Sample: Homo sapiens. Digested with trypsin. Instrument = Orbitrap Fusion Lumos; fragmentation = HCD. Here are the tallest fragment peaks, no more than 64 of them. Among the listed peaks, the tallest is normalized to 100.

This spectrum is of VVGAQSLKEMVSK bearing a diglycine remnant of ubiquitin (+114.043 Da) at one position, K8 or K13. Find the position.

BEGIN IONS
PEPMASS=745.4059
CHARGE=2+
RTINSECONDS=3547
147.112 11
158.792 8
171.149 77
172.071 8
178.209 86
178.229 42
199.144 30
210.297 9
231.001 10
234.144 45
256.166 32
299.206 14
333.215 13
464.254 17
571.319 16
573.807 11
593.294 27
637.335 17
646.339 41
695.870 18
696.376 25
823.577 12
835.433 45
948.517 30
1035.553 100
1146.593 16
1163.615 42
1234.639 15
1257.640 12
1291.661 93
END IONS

Site = K8; peptide = VVGAQSLK(gg)EMVSK. The observation of y2+ at 234.144, y4+ at 464.254 and y5+ at 593.294 is consistent with K8 and inconsistent with K13.

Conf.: 0.99
Labelled peaks: y8+ = 1035.55, y11+ = 1291.66, a2+ = 171.15, y6+ = 835.43, y2+ = 234.14, y9+ = 1163.62, y11++ = 646.34, b3+ = 256.17, b2+ = 199.14, y7+ = 948.52, y5+ = 593.29, y12++ iso1 = 696.38, y12++ = 695.87, y11-H2O++ = 637.34, y4+ = 464.25, y9-NH3+ = 1146.59, internal-QSLK(gg) = 571.32, y10+ = 1234.64, y3+ = 333.22, y1+ = 147.11